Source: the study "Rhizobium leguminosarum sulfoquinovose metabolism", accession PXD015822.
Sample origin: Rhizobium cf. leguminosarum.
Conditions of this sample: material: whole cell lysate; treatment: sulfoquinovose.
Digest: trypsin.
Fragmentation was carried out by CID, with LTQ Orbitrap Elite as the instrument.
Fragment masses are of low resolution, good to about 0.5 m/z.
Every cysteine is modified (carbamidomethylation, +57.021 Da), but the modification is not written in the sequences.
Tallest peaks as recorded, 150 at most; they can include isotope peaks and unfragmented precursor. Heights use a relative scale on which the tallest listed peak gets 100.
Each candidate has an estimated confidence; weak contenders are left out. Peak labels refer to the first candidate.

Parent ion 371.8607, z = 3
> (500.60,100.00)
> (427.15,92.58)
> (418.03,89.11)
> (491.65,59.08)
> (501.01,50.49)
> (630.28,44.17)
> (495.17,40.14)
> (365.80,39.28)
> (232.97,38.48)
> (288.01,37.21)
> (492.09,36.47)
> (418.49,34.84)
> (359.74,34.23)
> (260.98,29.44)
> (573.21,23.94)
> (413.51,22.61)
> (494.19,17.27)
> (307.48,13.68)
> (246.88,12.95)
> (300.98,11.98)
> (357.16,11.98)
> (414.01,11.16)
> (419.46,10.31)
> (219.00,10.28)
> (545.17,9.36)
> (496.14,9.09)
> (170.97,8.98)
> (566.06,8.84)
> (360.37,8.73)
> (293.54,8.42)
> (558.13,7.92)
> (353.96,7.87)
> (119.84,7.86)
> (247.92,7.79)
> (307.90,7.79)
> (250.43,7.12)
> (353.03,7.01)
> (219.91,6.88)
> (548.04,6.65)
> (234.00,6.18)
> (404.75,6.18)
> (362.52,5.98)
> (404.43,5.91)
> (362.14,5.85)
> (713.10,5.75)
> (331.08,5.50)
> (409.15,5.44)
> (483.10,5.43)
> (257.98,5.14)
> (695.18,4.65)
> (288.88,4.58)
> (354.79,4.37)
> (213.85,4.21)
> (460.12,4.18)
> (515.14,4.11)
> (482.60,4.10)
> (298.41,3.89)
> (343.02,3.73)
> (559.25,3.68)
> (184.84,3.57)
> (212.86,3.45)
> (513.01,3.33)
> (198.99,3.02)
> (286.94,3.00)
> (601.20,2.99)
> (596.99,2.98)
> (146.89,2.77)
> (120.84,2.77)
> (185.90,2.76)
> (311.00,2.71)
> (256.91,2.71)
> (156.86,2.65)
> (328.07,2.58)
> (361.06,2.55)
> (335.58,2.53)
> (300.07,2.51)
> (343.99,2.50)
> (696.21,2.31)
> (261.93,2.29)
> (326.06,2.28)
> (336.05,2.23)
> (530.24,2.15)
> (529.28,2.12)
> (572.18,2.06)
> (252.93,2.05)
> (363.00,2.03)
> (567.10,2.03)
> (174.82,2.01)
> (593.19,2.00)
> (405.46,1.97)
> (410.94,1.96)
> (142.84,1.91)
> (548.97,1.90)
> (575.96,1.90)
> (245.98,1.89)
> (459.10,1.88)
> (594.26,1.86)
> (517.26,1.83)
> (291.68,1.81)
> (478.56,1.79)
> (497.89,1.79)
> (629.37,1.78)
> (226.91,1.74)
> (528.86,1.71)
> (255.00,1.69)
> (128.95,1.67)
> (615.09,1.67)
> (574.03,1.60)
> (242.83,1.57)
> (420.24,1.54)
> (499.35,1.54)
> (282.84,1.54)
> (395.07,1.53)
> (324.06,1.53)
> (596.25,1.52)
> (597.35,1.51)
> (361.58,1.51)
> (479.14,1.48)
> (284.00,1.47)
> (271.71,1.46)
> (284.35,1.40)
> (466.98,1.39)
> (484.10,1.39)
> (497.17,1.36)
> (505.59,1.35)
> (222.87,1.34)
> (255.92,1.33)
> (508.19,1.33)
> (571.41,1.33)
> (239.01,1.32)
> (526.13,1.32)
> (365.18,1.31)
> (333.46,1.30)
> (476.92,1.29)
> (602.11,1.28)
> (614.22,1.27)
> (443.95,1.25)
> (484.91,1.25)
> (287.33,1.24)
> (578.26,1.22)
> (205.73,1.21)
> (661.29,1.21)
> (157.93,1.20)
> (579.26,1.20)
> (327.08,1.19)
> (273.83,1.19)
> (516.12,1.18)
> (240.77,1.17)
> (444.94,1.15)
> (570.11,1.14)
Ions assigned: 288.01 [y2 +LR] | 601.20 [y5 +TPD] | 300.98 [y5²⁺] | 246.88 [y6³⁺ +H] | 427.15 [y7²⁺ +D] | 500.60 [y8²⁺ +F] | 260.98 [b2 +LF] | 307.48 [b5²⁺ +DHT] | 413.51 [b7²⁺ +PD] | 232.97 [a2] | 365.80 [parent-H2O³⁺] | 602.11 [y5 M+1]
Best candidate: LFDHTPDLR, probability 75%